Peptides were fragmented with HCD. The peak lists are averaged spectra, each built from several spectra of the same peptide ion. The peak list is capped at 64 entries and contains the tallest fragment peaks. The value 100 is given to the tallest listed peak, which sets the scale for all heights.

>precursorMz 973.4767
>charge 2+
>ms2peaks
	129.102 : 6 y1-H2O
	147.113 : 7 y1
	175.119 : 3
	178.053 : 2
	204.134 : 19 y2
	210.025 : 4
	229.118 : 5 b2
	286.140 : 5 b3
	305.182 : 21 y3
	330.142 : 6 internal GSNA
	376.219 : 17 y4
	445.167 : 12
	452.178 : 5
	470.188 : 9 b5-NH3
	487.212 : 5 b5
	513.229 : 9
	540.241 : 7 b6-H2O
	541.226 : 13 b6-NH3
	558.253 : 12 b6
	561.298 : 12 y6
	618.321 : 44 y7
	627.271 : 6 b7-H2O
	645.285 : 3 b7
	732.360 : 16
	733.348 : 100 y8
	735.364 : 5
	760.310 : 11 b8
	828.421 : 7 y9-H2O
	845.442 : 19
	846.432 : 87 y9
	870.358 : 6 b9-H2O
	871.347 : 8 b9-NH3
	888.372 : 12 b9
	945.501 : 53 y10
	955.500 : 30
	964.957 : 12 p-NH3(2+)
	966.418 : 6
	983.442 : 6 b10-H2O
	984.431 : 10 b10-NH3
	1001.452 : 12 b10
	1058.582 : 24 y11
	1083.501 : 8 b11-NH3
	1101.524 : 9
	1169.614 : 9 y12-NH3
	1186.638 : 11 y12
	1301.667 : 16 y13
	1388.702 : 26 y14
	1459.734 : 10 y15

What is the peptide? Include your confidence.
LDGSNASDQLVIN(+0.98)GGQATGK
Probability: 99%

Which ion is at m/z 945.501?
m/z 945.501 corresponds to y10, i.e. the last 10 residues (VINGGQATGK), charge 1+.

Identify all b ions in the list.
b2, b3, b5, b6, b7, b8, b9 and b10.

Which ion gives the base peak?
The annotation at m/z 733.348 is y8, which stands for the last 8 residues (NGGQATGK), charge 1+.

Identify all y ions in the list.
y1, y2, y3, y4, y6, y7, y8, y9, y10, y11, y12, y13, y14 and y15.